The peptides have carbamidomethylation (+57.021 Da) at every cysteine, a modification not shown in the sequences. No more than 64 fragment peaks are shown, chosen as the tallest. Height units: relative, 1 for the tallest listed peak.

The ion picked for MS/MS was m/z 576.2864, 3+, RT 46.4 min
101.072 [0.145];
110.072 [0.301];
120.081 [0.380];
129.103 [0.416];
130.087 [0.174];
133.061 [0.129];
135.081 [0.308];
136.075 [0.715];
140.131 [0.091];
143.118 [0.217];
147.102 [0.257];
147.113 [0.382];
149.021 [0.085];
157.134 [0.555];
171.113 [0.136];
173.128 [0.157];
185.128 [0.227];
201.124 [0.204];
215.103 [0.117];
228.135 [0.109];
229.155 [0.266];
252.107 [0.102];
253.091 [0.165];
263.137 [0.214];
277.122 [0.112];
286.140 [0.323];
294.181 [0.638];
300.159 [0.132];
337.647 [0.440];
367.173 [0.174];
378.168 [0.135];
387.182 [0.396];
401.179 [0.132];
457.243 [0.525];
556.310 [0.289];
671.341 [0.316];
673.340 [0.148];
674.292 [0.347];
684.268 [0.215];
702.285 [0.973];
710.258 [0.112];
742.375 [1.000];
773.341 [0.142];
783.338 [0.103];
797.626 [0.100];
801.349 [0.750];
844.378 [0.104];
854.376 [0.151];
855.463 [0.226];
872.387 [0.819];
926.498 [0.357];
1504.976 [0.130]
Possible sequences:
  TGAHDGYVALADVYFK, probability 99%
Mods: none
Chemical formula: C80H115N19O24
Monoisotopic mass: 1725.8362 Da
Explained intensity: 76%
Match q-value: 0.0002
Precursor neutral mass: 1725.837 Da
Fragment annotation: Imm-H = 110.072, Imm-F = 120.081, y1-18 = 129.103, y1-17 = 130.087, Imm-Y = 136.075, internal VA-28 = 143.118, y1 = 147.113, internal AL-28 = 157.134, internal VA = 171.113, internal AL = 185.128, internal DV = 215.103, internal HD = 253.091, internal YV = 263.137, internal ADV = 286.140, y2 = 294.181, b4 = 367.173, internal DVY = 378.168, b8^2 = 401.179, y3 = 457.243, y4 = 556.310, y5 = 671.341, a7 = 674.292, b7-18 = 684.268, b7 = 702.285, y6 = 742.375, b8-18 = 783.338, b8 = 801.349, b9-18 = 854.376, y7 = 855.463, b9 = 872.387, y8 = 926.498

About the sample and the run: Protein digestion was performed with trypsin. Spectra were acquired by HCD fragmentation; the instrument was Q Exactive HF.